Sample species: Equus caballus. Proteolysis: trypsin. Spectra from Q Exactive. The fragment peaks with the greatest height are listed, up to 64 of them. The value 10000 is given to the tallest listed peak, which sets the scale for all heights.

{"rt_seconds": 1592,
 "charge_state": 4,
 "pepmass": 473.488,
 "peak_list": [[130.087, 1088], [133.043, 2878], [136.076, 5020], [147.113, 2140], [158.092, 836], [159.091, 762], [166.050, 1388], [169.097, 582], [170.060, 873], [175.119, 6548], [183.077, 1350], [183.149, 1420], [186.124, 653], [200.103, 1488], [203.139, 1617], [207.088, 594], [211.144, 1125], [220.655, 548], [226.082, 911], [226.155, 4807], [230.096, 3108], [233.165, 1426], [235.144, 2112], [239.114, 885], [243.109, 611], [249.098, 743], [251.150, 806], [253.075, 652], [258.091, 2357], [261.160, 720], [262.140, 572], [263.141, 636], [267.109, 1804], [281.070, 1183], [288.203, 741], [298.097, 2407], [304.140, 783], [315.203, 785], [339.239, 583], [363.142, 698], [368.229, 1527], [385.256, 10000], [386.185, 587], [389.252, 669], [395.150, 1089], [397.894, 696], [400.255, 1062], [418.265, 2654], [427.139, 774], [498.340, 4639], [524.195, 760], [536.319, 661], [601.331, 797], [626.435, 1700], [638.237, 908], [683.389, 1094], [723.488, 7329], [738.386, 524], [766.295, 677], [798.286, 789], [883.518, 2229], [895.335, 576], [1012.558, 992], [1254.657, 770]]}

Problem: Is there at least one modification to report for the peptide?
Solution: Yes - carbamidomethylation on C3 and carbamidomethylation on C9.

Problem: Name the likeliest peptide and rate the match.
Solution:
1. LPC[Carbamidomethyl]HENQEC[Carbamidomethyl]PKLPLR (confidence 99%)

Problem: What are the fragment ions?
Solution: 133.043 = imm C(cam), 158.092 = y1-NH3, 175.119 = y1, 183.149 = a2, 211.144 = b2, 288.203 = y2, 339.239 = internal PKL, 368.229 = y3-NH3, 385.256 = y3, 386.185 = internal C[Carbamidomethyl]PK, 395.150 = internal PC[Carbamidomethyl]H, 427.139 = internal C[Carbamidomethyl]HE, 498.340 = y4, 524.195 = internal PC[Carbamidomethyl]HE, 626.435 = y5, 638.237 = internal PC[Carbamidomethyl]HEN, 723.488 = y6, 766.295 = internal PC[Carbamidomethyl]HENQ, 883.518 = y7, 1012.558 = y8, 1254.657 = y10